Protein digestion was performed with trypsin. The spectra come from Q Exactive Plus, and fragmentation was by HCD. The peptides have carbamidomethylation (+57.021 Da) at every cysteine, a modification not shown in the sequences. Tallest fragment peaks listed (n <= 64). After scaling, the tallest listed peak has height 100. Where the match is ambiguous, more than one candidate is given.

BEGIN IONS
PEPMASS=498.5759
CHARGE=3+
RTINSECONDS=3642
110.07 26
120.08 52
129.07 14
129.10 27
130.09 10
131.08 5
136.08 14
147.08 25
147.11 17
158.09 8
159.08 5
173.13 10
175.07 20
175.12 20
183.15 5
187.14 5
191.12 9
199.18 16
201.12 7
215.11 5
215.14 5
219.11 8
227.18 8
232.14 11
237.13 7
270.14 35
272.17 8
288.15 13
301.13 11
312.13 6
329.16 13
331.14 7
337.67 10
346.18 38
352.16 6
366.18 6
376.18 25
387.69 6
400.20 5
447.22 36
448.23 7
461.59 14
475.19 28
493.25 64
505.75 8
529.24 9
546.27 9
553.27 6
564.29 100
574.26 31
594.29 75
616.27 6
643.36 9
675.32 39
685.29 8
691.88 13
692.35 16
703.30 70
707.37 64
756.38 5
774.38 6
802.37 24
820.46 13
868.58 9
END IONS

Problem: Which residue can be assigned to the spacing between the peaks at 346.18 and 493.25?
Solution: Delta = 147.07; match: phenylalanine (F) (residue mass 147.07).

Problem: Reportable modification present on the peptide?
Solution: No modifications to list.

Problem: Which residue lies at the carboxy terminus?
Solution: R (arginine).

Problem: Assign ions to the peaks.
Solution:
mz,ion
110.07,immonium H
120.08,immonium F
136.08,immonium Y
147.08,a2
158.09,y1-NH3
175.07,b2
175.12,y1
191.12,int AF-CO
215.11,y2-NH3
219.11,int AF
232.14,y2
237.13,int HV
301.13,int YH
329.16,y3-NH3
346.18,y3
352.16,b6++
366.18,int HVE
400.20,int YHV
475.19,b4
493.25,y4
529.24,int YHVE
546.27,a5
564.29,y5
574.26,b5
675.32,y6-NH3
685.29,b6-H2O
692.35,y6
703.30,b6
774.38,a7
802.37,b7

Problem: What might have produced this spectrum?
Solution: {"SSYHVEVQAFNGR": "firm, 99%"}

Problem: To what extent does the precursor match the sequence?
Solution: The m/z should be 498.5759 in theory, so the error is 0.0 ppm.

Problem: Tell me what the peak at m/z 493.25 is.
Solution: It is y4 at m/z 493.25: the last 4 residues (FNGR), charge 1+.

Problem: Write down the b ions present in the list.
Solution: b2, b4, b5, b6 and b7.

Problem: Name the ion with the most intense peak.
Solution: Assignment for m/z 564.29: y5, i.e. the last 5 residues (AFNGR), charge 1+.